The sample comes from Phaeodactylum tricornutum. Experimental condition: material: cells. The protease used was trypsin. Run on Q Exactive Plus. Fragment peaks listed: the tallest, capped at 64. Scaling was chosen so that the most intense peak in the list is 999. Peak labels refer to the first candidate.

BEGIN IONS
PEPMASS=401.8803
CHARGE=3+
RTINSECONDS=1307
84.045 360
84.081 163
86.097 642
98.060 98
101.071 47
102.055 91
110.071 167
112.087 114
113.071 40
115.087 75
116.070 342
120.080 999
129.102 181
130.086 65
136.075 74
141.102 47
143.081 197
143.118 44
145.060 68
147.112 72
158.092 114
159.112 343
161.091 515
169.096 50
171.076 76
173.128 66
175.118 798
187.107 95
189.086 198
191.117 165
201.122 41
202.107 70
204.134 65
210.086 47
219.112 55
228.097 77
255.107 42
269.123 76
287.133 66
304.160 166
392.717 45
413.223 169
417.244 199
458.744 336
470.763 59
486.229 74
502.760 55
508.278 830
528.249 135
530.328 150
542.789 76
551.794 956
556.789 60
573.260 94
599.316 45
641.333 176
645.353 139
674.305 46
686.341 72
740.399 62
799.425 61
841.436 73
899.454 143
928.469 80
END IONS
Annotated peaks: y1 175.118; y2 304.160; y3 417.244; y4 530.328; y5 645.353; y7^2 458.744; y8^2 508.278; y9^2 551.794; b2 189.086; b6 674.305; y1-NH3 158.092; y2-NH3 287.133; y6-NH3^2 392.717; y7-NH3 899.454; y9-H2O^2 542.789; b2-H2O 171.076; a2 161.091; int(SV-CO) 159.112; int(SV-H2O) 169.096; int(SV) 187.107; int(VDRD) 486.229; immonium E-H2O 84.045; immonium L/I 86.097; immonium E 102.055; immonium R-NH3 112.087
Putative peptide: TSVDRDIIER
Probability correct: 0.90
Formula: C49H86N16O19 | Calculated mass: 1202.6255 Da | Error: -5.3 ppm | Stretches of unproven order: D4-R5